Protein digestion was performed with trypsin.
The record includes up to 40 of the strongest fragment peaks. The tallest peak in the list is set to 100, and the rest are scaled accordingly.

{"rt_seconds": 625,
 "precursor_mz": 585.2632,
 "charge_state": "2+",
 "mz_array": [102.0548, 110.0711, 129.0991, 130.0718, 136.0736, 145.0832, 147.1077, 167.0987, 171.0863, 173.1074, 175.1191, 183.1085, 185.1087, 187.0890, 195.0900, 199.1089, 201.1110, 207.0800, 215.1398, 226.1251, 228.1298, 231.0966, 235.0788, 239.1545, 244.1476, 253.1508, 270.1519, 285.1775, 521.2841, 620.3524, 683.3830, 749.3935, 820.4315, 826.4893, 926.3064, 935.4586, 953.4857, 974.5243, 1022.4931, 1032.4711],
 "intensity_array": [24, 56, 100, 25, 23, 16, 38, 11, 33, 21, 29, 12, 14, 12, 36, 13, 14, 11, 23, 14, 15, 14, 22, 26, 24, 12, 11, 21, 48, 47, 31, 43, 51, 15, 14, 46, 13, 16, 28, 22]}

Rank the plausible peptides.
M[+15.9949]SDAEVAQFR (fairly confident, 90%)

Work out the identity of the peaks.
175.1191 y1; 521.2841 y4; 620.3524 y5; 749.3935 y6; 820.4315 y7; 935.4586 y8; 1022.4931 y9; 207.0800 a2; 102.0548 E immonium